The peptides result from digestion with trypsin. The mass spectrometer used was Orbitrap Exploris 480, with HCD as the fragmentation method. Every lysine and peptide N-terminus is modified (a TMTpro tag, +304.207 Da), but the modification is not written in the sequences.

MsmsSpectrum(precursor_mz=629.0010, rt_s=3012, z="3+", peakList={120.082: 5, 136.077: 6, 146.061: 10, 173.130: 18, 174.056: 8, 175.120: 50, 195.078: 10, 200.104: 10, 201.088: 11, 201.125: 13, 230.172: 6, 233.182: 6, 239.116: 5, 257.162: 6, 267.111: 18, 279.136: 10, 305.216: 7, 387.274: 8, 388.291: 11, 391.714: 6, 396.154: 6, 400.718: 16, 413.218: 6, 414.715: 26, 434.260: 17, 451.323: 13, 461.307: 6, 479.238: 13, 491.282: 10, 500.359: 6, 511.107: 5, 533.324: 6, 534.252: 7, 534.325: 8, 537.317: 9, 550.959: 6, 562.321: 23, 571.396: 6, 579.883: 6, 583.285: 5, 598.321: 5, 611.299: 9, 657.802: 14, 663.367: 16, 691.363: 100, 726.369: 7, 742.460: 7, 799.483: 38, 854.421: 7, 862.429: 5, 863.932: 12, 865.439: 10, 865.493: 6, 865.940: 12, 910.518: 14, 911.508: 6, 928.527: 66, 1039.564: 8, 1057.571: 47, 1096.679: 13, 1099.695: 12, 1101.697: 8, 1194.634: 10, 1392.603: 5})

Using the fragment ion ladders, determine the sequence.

A precursor at m/z 629.0010 with charge 3+ means a neutral mass of 1883.981 Da.

y series, reading in from the C-terminus, initial value water plus a proton (19.018):
y1 175.120: +156.102 = R
y3 387.274: +212.154 = a gap that may be L/I + V (this step gives no order)
y4 500.359: +113.085 = L/I
y5 571.396: +71.037 = A
y7 742.460: +171.064 = a gap that may be G + N (this step gives no order)
y8 799.483: +57.023 = G
y9 928.527: +129.044 = E
y10 1057.571: +129.044 = E
y11 1194.634: +137.063 = H
Beyond the last y ion, up to the whole peptide (MH+): 690.35 = a gap that this step does not resolve

b series (read from the N-terminus; start 1.007, a proton):
b1 434.260: +433.253 = E with the terminal +304.21
b2 491.282: +57.022 = G
b3 562.321: +71.039 = A
b4 691.363: +129.042 = E

Partial sequence: EGAEHEEG[gap 171.064]AL[gap 212.154]R. Mass does not tell L from I, so L stands for either.

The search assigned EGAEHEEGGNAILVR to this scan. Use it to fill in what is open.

GN accounts for the 171.064 gap (calc. 171.064).
LV accounts for the 212.154 gap (calc. 212.152).
Its calculated mass is 1883.966 Da, and the precursor gives 1883.981.

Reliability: firm, 99%
Peak identities:
| m/z | ion |
|---|---|
| 175.120 | y1 |
| 201.088 | internal AE |
| 239.116 | internal EH-CO |
| 257.162 | y2-NH3 |
| 267.111 | internal EH |
| 305.216 | intact tag |
| 387.274 | y3 |
| 396.154 | internal EHE |
| 414.715 | b5++ |
| 434.260 | b1 |
| 479.238 | b6++ |
| 491.282 | b2 |
| 500.359 | y4 |
| 534.325 | a3 |
| 562.321 | b3 |
| 571.396 | y5 |
| 657.802 | b10++ |
| 663.367 | a4 |
| 691.363 | b4 |
| 726.369 | y14++ |
| 742.460 | y7 |
| 799.483 | y8 |
| 910.518 | y9-H2O |
| 911.508 | y9-NH3 |
| 928.527 | y9 |
| 1039.564 | y10-H2O |
| 1057.571 | y10 |
| 1194.634 | y11 |